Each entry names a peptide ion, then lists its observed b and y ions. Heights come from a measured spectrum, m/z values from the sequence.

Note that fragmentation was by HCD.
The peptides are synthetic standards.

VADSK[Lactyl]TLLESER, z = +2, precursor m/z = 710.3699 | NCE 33
171.113 20 b2
175.119 11 y1
286.140 11 b3
304.162 4 y2
373.172 3 b4
391.194 23 y3
515.277 2 b9(2+)
520.236 27 y4
524.288 3 y8(2+)
558.793 5 b10(2+)
567.804 1 y9(2+)
573.288 3 b5
623.314 19 b11(2+)
633.320 41 y5
674.336 3 b6
746.404 42 y6
847.452 100 y7
1029.546 2 b9
1047.568 26 y8
1116.578 5 b10
1134.600 34 y9
1249.627 44 y10
1320.664 15 y11

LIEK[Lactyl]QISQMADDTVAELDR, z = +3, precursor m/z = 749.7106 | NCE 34
175.119 51 y1
227.175 18 b2
290.146 9 y2
356.218 6 b3
399.242 3 b6(2+)
403.230 23 y3
532.273 26 y4
556.334 14 b4
572.308 6 b9(2+)
603.310 100 y5
684.393 38 b5
702.378 41 y6
797.477 21 b6
803.426 35 y7
884.509 4 b7
918.453 36 y8
1012.567 14 b8
1033.480 62 y9
1104.517 39 y10
1143.608 5 b9
1235.557 19 y11
1363.616 3 y12

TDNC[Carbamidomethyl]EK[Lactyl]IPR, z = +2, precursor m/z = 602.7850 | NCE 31
175.119 55 y1
217.082 28 b2
272.172 100 y2
331.125 9 b3
385.256 16 y3
410.661 1 b6(2+)
437.726 1 y6(2+)
585.372 19 y4
714.414 24 y5